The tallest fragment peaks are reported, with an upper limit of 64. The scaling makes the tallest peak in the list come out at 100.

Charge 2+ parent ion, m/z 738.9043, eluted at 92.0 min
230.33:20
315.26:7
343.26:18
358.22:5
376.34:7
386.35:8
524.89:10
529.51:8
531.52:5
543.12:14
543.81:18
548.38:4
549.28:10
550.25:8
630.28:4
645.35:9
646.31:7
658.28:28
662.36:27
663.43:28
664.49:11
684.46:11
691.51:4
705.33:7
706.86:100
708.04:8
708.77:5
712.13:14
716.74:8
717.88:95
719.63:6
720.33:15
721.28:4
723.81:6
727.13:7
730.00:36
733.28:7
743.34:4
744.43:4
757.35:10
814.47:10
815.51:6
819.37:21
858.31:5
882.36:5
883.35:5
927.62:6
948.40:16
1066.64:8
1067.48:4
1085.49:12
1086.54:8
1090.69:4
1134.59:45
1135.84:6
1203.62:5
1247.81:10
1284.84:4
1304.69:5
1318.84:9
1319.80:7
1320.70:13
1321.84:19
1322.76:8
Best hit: [TMT6plex]-IWEVTSNGSVR - near certain
PTMs: a TMT 6/10/11-plex tag on the N-terminus; Mass error: +0.3 ppm; Intensity explained: 25%; Bond coverage: 6 of 10; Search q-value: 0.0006; Measured neutral mass: 1475.794 Da; Order taken from the database: S6-S9, V10-R11
Peaks accounted for: a1 315.26, b1 343.26, a3 630.28, b3 658.28, y7 720.33, y7 iso1 721.28, p-H2O²⁺ 730.00, b4 757.35, y8 819.37, b5 858.31, y9 948.40, y10 1134.59, b9 1203.62

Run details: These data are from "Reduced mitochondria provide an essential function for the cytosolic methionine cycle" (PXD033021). This one is from Paratrimastix pyriformis. Conditions of this sample: material: cells; tmt channels: differential centrifugation subcellular fractions (LOPIT). The enzyme used for digestion was trypsin. MS2 spectra: CID, acquired on Orbitrap Fusion. Fragments were measured at unit resolution, so match them within 0.5 m/z.